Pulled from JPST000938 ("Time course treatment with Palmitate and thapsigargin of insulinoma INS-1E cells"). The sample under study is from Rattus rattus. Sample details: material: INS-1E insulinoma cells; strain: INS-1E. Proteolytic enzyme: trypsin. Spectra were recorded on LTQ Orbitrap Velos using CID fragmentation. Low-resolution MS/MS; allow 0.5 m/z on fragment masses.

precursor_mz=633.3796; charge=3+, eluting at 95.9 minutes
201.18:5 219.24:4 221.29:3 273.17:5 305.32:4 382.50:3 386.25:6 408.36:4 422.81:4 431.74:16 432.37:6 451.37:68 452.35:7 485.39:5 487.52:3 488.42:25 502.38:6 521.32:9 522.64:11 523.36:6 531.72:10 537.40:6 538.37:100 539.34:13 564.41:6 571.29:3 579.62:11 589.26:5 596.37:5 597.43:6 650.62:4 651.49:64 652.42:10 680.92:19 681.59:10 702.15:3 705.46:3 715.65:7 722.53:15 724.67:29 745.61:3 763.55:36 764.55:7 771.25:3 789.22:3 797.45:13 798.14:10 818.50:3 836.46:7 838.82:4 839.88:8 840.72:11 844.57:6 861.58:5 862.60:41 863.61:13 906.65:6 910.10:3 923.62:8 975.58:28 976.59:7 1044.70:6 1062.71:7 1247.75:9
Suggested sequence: (itraq8)-CIIEVLSNALSK(itraq8) (confidence 99%)
Mods: an iTRAQ 8-plex tag on the N-terminus and an iTRAQ 8-plex tag on K12; Molecular formula: C70[13C]14H148N20[15N]2O24S; Theoretical neutral mass: 1897.1168 Da; Mass error: +0.1 ppm; From protein: Secretogranin-1 (Chgb, O35314); Residues: 36-47; Measured neutral mass: 1897.117 Da
Interpreted peaks: 538.37 [y2], 451.37 [y1], 651.49 [y3], 862.60 [b5], 763.55 [b4], 724.67 [b11 2+], 975.58 [b6], 488.42 [b6 2+], 431.74 [b5 2+], 722.53 [y4], 863.61 [b5 M+1], 539.34 [y2 M+1], 652.42 [y3 M+1], 531.72 [b7 2+], 521.32 [b2], 1247.75 [b9], 923.62 [y6], 764.55 [b4 M+1], 976.59 [b6 M+1], 836.46 [y5], 452.35 [y1 M+1], 1062.71 [b7], 844.57 [b5-H2O], 1044.70 [b7-H2O], 408.36 [b1], 705.46 [y4-NH3], 818.50 [y5-H2O]